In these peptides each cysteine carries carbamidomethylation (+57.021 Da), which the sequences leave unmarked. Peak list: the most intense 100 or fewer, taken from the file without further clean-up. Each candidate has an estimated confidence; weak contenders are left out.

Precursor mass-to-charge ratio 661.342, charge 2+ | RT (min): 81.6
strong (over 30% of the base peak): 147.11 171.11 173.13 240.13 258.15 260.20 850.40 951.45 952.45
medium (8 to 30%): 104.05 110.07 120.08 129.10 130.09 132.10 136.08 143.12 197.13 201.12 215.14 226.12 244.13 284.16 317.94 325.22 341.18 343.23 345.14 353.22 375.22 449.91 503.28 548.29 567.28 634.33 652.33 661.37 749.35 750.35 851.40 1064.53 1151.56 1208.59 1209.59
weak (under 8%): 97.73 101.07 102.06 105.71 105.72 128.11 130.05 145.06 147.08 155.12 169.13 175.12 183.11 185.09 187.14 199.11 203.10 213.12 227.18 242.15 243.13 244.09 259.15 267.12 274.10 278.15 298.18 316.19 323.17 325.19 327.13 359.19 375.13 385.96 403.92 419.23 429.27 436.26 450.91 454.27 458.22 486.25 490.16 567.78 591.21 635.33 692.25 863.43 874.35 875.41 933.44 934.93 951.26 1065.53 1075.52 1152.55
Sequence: LGSLTTDMQDIK
Match confidence: 0.99
Modifications: none
Chemical formula: C55H96N14O21S
Calculated mass: 1320.6595 Da
Explained intensity: 70%
Bond coverage: 11 of 11
Residues the ladder does not order: none
Peak assignments: 101.07 -> immonium Q; 104.05 -> immonium M; 129.10 -> y1-H2O; 130.09 -> y1-NH3; 143.12 -> a2; 145.06 -> int GS; 147.11 -> y1; 171.11 -> b2; 173.13 -> int SL-CO; 183.11 -> int SL-H2O; 185.09 -> int TT-H2O; 187.14 -> int LT-CO; 197.13 -> int LT-H2O; 201.12 -> int SL; 203.10 -> int TT; 215.14 -> int LT; 240.13 -> b3-H2O; 244.09 -> int QD; 258.15 -> b3; 259.15 -> b3 M+1; 260.20 -> y2; 298.18 -> int LTT-H2O; 316.19 -> int LTT; 353.22 -> b4-H2O; 359.19 -> int GSLT; 375.13 -> int DMQ; 375.22 -> y3; 454.27 -> b5-H2O; 486.25 -> y4-NH3; 490.16 -> int DMQD; 503.28 -> y4; 567.28 -> y10-H2O++; 567.78 -> y10-H2O++ M+1; 634.33 -> y5; 635.33 -> y5 M+1; 652.33 -> parent-H2O++; 749.35 -> y6; 750.35 -> y6 M+1; 850.40 -> y7; 851.40 -> y7 M+1; 933.44 -> y8-H2O; 951.45 -> y8; 952.45 -> y8 M+1; 1064.53 -> y9; 1065.53 -> y9 M+1; 1151.56 -> y10; 1208.59 -> y11; 1209.59 -> y11 M+1

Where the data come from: Derived from Nematostella vectensis. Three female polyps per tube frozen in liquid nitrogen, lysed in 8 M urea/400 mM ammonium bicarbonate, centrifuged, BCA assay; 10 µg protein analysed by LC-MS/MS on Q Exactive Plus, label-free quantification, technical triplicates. Experimental condition: material: whole polyps (3 females pooled); strain: North Carolina population; treatment: control (20 °C, normal conditions). Digest: trypsin. Ion dissociation was performed by HCD.